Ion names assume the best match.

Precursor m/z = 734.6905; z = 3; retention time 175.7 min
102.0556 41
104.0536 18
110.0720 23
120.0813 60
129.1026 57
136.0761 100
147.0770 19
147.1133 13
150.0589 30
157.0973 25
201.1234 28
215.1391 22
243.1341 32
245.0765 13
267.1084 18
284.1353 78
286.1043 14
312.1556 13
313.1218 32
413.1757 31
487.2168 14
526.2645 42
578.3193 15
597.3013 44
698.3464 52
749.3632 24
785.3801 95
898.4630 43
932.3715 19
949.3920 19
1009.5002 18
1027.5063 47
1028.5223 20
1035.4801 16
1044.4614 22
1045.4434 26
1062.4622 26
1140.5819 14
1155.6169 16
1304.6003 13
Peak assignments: 147.0770 (y1), 284.1353 (y2), 413.1757 (y3), 526.2645 (y4), 597.3013 (y5), 698.3464 (y6), 785.3801 (y7), 898.4630 (y8), 1027.5063 (y9), 1140.5819 (y10), 749.3632 (y13++), 157.0973 (b2), 487.2168 (b5), 949.3920 (b9), 1062.4622 (b10), 1304.6003 (b12), 267.1084 (y2-NH3), 1009.5002 (y9-H2O), 932.3715 (b9-NH3), 1044.4614 (b10-H2O), 1045.4434 (b10-NH3), 129.1026 (a2), 201.1234 (internal LS), 215.1391 (internal EL-CO), 243.1341 (internal EL), 245.0765 (internal DE), 102.0556 (imm. E), 110.0720 (imm. H), 120.0813 (imm. F)
Rank 1: GVDNTFADELIELSTALEHQ, probability 0.99
Modified residues: none
Chemical formula: C95H148N24O36
Theoretical neutral mass: 2201.0488 Da
Mass error: +0.4 ppm
Cleavages seen: 14 of 19
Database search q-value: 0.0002
Stretches of unproven order: G1-V2, D3-T5, F6-A7, D8-E9

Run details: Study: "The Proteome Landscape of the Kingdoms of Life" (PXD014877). Experimental condition: organism: Gallus gallus; fraction: high-pH fraction 7. Digestion enzyme: trypsin. Fragment spectra were generated by HCD and measured on Q Exactive.